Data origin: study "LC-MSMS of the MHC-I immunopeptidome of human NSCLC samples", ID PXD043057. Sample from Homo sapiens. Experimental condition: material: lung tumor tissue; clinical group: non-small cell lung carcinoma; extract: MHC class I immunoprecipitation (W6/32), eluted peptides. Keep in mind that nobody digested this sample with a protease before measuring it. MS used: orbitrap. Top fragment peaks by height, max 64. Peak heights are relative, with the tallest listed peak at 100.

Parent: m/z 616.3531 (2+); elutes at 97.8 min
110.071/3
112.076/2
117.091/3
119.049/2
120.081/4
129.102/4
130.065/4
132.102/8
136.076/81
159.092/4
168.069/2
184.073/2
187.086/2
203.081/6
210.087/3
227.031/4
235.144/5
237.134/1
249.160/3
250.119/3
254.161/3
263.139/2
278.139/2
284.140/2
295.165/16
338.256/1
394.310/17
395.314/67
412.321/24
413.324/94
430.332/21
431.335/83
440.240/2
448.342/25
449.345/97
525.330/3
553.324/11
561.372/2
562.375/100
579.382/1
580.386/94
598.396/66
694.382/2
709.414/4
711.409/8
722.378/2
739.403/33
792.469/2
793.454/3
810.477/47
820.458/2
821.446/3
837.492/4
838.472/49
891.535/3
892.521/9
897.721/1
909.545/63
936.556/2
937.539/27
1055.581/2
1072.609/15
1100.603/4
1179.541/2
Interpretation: RPWLWVVYI - almost certain
Modified residues: none
Elemental formula: C64H90N14O11
Mass error: +0.2 ppm
Explained intensity: 33%
Cleavages seen: 7 of 8
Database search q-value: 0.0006
Observed mass: 1230.692 Da
Interpreted peaks: [(132.10, "y1+ +I"), (295.17, "y2+ +Y"), (792.47, "y6+"), (254.16, "b2+ +RP"), (440.24, "b3+ +W"), (553.32, "b4+ +L"), (739.40, "b5+ +W"), (838.47, "b6+ +V"), (937.54, "b7+ +V"), (1100.60, "b8+ +Y"), (237.13, "b2-NH3+"), (722.38, "b5-NH3+"), (820.46, "b6-H2O+"), (821.45, "b6-NH3+"), (525.33, "a4+"), (711.41, "a5+"), (810.48, "a6+"), (909.55, "a7+"), (1072.61, "a8+"), (136.08, "imm(Y)"), (159.09, "imm(W)")]